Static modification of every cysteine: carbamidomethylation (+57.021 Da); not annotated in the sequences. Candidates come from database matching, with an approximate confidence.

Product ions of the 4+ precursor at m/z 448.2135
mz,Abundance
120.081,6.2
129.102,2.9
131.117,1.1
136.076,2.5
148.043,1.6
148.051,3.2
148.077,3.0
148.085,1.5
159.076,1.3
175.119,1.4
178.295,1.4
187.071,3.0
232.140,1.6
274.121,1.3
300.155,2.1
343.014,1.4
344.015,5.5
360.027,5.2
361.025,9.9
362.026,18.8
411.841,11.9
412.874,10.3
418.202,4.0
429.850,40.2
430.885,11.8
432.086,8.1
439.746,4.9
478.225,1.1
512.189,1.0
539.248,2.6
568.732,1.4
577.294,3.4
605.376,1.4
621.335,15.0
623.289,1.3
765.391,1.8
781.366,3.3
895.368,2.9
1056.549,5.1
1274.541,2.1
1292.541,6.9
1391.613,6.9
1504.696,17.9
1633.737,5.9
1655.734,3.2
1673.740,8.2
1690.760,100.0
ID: VGELVGVLAAHCQGEGR with a calcium ion in place of two protons (+37.947 Da); the site is not settled
Reliability: 90%
From protein: Unconventional myosin-Ig (MYO1G, B0I1T2); Position in protein: 954-970; Organism: Homo sapiens
Annotated peaks: 175.119 y1 | 232.140 y2 | 512.189 y9(2+) | 568.732 y10(2+) | 1292.541 y12 | 1391.613 y13 | 1504.696 y14 | 1633.737 y15 | 1690.760 y16 | 1274.541 y12-18 | 1673.740 y16-17 | 129.102 a2 | 159.076 internal-GE-28 | 187.071 internal-GE | 300.155 internal-GEL

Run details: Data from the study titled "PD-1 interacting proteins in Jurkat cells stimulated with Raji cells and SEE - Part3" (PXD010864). Derived from Homo sapiens. The sample: strain: Jurkat T cells with Raji B cells; material: cell lysate; extract: Strep-Tactin affinity purification of PD-1 complexes. The enzyme used for digestion was trypsin. Measured on Orbitrap Fusion Lumos. The software merged each recognised isotope cluster into one peak at charge 1.